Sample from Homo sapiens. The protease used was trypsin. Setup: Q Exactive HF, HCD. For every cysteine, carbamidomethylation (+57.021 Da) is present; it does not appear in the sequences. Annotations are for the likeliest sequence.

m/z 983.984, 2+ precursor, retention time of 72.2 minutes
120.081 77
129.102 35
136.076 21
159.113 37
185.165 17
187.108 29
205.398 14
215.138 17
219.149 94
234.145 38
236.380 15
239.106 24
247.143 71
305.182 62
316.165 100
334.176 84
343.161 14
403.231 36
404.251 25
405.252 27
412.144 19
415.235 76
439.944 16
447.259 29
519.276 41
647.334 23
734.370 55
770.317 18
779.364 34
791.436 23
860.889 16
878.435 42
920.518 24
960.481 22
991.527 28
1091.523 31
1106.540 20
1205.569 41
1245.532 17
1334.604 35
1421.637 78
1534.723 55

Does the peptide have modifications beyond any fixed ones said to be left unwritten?
None to report.

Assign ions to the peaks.
- y2 +SK, 234.145
- y3 +A, 305.182
- y4 +V, 404.251
- y5 +D, 519.276
- y6 +Q, 647.334
- y7 +S, 734.370
- y10 +DEL, 1091.523
- y11 +N, 1205.569
- y12 +E, 1334.604
- y13 +S, 1421.637
- y14 +L, 1534.723
- b2 +FV, 247.143
- b3 +S, 334.176
- y1-H2O, 129.102
- b3-H2O, 316.165
- b4-H2O, 415.235
- a2, 219.149
- internal VS-CO, 159.113
- internal VS, 187.108
- internal QDV, 343.161
- immonium F, 120.081

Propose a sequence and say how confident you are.
FVSVLSENDELSQDVASK (confident)

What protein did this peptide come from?
Proteasome adapter and scaffold protein ECM29 (ECPAS, Q5VYK3), residues 990 to 1007.

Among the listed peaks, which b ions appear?
b2 and b3.